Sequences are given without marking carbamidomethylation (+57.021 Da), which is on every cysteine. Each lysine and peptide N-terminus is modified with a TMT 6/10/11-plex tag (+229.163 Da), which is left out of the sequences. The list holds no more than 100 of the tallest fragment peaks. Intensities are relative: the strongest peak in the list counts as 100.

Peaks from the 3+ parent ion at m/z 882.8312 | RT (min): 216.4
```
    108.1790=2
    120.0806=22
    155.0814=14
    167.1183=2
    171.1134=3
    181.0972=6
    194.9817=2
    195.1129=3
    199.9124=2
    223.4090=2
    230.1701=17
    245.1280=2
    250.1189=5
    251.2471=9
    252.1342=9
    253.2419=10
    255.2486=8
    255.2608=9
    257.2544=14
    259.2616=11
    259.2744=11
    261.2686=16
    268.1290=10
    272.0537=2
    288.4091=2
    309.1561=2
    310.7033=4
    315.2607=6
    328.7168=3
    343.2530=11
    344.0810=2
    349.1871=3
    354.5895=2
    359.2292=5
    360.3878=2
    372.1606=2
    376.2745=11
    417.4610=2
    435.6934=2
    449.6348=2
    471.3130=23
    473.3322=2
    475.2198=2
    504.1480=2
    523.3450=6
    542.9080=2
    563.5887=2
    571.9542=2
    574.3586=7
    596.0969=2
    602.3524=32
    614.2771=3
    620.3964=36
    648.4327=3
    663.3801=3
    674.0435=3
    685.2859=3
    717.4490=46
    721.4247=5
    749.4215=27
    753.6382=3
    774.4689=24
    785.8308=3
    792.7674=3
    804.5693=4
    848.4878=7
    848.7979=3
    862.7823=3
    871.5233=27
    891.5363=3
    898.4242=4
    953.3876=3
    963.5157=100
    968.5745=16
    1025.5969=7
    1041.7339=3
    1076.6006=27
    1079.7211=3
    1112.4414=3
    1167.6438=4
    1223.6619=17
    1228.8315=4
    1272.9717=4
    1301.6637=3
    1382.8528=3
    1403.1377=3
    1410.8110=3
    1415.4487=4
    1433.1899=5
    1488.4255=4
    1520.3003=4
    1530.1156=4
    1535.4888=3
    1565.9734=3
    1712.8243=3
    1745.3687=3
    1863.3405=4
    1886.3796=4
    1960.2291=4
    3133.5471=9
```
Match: IQMFVDIFPTSLGPPGPPFK
Conf.: almost certain, 99%
Modifications: only the fixed ones
Chemical formula: C122[13C]8H198N24[15N]2O30S
Theoretical neutral mass: 2645.4697 Da
Explained intensity: 65%
Bond coverage: 16 of 19
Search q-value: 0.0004
Precursor neutral mass: 2645.472 Da
Interpreted peaks:
imm. F 120.0806
int GP 155.0814
int PP-CO 167.1183
int LG 171.1134
int PP 195.1129
intact tag 230.1701
int FP 245.1280
int GPP 252.1342
int GPPG 309.1561
y3 2+ 310.7033
a1 315.2607
b1 343.2530
int PPGP 349.1871
y4 2+ 359.2292
y1 376.2745
b2 471.3130
y2 523.3450
a3 574.3586
b3 602.3524
y3 620.3964
y4 717.4490
a4 721.4247
b4 749.4215
y5 774.4689
b5 848.4878
y6 871.5233
b6 963.5157
y7 968.5745
y8 1025.5969
b7 1076.6006
b8 1223.6619

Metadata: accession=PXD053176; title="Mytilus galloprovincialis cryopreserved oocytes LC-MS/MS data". Sample species: Mytilus galloprovincialis. Experimental condition: material: oocytes; multiplexed conditions: seawater control, DMSO 1.5 M, ethylene glycol 1.5 M, each cryoprotectant with flash freezing or monitored slow freezing; fraction: 8. Digested with trypsin. The spectra were recorded on LTQ Orbitrap Elite.